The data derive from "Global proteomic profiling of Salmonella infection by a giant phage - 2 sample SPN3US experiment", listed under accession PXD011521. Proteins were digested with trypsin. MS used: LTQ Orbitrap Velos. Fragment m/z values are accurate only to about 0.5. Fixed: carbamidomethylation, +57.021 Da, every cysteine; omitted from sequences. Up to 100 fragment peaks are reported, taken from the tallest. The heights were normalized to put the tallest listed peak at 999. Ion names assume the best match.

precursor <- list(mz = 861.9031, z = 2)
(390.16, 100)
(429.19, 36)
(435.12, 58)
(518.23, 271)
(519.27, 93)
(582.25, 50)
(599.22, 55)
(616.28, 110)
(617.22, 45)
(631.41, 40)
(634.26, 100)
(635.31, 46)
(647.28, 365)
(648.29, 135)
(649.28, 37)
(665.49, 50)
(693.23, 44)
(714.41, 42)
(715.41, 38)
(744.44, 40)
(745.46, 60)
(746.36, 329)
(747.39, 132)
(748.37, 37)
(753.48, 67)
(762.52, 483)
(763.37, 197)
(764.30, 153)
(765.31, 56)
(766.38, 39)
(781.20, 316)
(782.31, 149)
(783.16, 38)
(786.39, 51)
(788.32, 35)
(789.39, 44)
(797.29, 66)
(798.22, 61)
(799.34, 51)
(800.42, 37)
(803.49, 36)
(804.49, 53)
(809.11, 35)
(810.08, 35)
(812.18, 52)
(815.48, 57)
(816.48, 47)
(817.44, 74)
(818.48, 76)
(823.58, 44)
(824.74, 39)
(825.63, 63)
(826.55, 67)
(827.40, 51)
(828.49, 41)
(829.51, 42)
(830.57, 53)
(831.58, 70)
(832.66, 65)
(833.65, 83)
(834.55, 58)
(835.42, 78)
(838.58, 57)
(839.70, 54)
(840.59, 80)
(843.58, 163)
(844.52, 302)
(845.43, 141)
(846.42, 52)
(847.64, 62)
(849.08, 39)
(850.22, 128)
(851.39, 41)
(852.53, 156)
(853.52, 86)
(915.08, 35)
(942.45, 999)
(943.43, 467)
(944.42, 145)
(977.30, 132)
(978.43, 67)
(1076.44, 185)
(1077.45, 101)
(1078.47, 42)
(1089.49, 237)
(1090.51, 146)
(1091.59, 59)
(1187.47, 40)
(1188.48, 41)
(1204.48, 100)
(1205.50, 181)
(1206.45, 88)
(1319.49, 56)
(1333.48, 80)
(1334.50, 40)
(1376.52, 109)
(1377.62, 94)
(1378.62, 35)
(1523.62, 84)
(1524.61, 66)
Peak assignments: 390.16 y4 | 518.23 y6 | 647.28 y7 | 746.36 y8 | 845.43 y9 | 942.45 y10 | 1089.49 y11 | 1204.48 y12 | 1319.49 y13 | 1376.52 y14 | 1523.62 y15 | 762.52 y15++ | 634.26 b6 | 781.20 b7 | 977.30 b9 | 1076.44 b10 | 1205.50 b11 | 1333.48 b13 | 616.28 b6-H2O | 1188.48 b11-NH3 | 635.31 b6 13C | 648.29 y7 13C | 747.39 y8 13C | 782.31 b7 13C | 846.42 y9 13C | 943.43 y10 13C | 978.43 b9 13C | 1077.45 b10 13C | 1090.51 y11 13C | 1206.45 b11 13C | 1334.50 b13 13C | 1377.62 y14 13C | 1524.61 y15 13C
Assignment: AQFGDDFPVVEGATGGR
Confidence: almost certain, 99%
PTMs: none
Chemical formula: C75H111N21O26
Monoisotopic mass: 1721.8009 Da
Share of listed intensity explained: 58%
Backbone bonds with an ion: 11 of 16
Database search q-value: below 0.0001
Residues the ladder does not order: A1-Q2, G12-A13, T14-R17